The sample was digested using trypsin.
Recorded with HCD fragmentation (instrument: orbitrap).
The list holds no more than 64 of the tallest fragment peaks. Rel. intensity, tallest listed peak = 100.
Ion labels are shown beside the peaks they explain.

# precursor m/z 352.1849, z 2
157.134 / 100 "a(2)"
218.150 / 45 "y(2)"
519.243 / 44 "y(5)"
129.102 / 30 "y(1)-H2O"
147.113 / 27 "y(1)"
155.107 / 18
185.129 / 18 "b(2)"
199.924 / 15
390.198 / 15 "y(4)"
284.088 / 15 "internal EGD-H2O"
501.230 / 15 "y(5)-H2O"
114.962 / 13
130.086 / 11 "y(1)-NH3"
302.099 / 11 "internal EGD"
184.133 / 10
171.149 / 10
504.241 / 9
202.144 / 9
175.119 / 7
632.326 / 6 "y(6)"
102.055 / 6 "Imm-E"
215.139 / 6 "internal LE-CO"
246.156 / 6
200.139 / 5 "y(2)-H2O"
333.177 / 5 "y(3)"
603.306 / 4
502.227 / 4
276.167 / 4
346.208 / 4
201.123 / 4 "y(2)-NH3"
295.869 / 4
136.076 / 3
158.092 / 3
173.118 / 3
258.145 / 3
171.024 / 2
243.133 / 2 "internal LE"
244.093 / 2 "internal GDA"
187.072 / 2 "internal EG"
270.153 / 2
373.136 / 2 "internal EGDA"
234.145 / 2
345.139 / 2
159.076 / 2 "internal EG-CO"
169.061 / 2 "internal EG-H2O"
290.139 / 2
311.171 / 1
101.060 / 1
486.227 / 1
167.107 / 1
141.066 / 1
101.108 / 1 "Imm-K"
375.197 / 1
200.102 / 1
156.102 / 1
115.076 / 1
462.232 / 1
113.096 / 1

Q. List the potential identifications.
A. ALEGDAK
Assignment confidence: almost certain, 99%
Close rivals: none close

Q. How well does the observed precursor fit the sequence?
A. m/z calculated: 352.1847. Resulting error: +0.6 ppm.

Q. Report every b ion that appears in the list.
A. b2.

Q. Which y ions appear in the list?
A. y1, y2, y3, y4, y5 and y6.

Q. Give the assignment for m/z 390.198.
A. m/z 390.198 is due to y(4), that is, the last 4 residues (GDAK), charge 1+.